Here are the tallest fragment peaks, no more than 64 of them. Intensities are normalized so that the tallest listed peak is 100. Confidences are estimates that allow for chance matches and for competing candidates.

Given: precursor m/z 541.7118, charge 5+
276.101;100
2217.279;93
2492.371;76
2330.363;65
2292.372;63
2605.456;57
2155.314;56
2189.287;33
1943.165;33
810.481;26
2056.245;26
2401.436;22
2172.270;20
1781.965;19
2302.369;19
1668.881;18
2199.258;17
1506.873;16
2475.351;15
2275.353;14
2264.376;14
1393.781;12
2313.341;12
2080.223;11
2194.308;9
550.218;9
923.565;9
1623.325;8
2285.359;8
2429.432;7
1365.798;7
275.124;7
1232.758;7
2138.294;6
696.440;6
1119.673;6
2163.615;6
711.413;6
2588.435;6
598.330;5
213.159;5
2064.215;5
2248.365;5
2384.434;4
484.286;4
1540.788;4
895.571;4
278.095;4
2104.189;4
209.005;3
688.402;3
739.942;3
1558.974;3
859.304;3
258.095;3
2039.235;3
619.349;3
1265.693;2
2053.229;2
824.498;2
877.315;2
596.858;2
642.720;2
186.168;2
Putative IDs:
- VILRVDNIIKAAPRKRVPDHHPC[+57.0215], highly likely, 90%
Mods: carbamidomethylation on C23
Chemical formula: C119H202N40O30S
Monoisotopic mass: 2703.5231 Da
Precursor error: -0.2 ppm
Matched intensity: 53%
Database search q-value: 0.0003
From protein: T-complex protein 1 subunit beta (CCT2, P78371)
Measured neutral mass: 2703.523 Da
Stretches of unproven order: L3-D6, A11-D19, P22-C23
Fragment assignments: 213.159 (b2), 275.124 (internal-HH), 276.101 (y2), 484.286 (internal-LRVD), 550.218 (y4), 696.440 (b6), 810.481 (b7), 895.571 (a8), 923.565 (b8), 1540.788 (y13), 1668.881 (y14), 1781.965 (y15), 2138.294 (b19-NH3), 2155.314 (b19), 2264.376 (a20), 2275.353 (b20-NH3), 2292.372 (b20), 2401.436 (a21), 2429.432 (b21), 2475.351 (y21-NH3), 2492.371 (y21), 2588.435 (y22-NH3), 2605.456 (y22)

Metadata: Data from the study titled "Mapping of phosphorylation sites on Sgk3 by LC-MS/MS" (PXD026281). Sample species: Homo sapiens. Digestion was done with Glu-C. The instrument in this experiment was Q Exactive. Multiply charged fragments may be listed at their singly charged m/z, since the data were charge-deconvoluted.